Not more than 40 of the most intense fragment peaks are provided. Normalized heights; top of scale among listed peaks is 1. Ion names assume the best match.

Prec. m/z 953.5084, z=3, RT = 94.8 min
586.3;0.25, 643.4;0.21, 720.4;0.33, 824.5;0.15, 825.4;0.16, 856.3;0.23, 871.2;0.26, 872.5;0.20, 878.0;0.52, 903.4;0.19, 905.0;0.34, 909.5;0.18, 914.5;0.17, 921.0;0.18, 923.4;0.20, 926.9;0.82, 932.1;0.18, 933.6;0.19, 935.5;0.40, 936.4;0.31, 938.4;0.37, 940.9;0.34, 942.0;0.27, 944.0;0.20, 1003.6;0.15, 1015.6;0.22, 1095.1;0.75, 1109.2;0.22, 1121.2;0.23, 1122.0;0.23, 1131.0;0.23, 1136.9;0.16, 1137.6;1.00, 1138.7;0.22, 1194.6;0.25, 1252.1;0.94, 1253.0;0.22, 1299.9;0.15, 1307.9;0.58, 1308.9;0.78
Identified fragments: nothing assigned
Proposed peptide: no peptide assigned

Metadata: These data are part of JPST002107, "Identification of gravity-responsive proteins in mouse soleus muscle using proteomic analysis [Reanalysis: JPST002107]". The specimen is from Mus musculus. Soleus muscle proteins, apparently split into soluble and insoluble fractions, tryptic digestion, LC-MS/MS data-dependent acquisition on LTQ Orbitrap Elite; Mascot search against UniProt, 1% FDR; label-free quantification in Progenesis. Peptides were produced with trypsin as the protease. Acquisition was done on LTQ Orbitrap Elite. Fragment tolerance: 0.5 m/z.